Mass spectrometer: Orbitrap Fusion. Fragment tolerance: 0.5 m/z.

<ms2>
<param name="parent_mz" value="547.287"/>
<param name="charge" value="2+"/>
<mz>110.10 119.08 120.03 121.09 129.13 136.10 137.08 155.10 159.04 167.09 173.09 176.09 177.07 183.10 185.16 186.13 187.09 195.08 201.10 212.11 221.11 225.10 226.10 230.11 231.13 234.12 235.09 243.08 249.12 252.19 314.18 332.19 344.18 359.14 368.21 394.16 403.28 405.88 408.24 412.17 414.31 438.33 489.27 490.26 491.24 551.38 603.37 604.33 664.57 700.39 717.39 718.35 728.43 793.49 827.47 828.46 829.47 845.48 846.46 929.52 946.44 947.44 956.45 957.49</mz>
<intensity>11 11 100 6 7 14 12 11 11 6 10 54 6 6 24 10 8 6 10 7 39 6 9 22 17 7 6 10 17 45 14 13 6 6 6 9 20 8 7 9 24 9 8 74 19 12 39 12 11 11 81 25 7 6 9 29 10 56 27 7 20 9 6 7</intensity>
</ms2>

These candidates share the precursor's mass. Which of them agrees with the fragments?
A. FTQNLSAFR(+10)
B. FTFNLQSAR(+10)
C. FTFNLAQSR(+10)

A - FTQNLSAFR(+10). The matched b and y ions number 10 for A, 4 for B and 4 for C.

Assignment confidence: almost certain, 99%
Ions assigned: y1+ at 185.16 | y2+ at 332.19 | y3+ at 403.28 | y4+ at 490.26 | y5+ at 603.37 | y6+ at 717.39 | y7+ at 845.48 | y8+ at 946.44 | b2+ at 249.12 | y1-H2O+ at 167.09 | y2-H2O+ at 314.18 | y6-NH3+ at 700.39 | y7-H2O+ at 827.47 | y7-NH3+ at 828.46 | y8-NH3+ at 929.52 | b3-H2O+ at 359.14 | a2+ at 221.11 | y6+ M+1 at 718.35 | y7-NH3+ M+1 at 829.47 | y7+ M+1 at 846.46 | y8+ M+1 at 947.44